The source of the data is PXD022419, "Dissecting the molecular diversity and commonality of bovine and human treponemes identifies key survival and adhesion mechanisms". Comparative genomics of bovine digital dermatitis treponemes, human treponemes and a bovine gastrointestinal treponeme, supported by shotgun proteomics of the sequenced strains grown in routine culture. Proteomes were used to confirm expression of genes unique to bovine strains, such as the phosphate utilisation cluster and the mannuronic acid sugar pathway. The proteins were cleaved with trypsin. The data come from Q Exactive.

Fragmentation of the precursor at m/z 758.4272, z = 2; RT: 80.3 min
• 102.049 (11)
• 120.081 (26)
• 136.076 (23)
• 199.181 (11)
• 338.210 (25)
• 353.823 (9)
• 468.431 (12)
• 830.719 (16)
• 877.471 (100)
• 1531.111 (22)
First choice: (-17.03)-QILSTIPYDIITR (confidence 60%)
Measured neutral mass: 1514.840 Da
Marked peaks:
877.47  y7
338.21  b3
136.08  immonium Y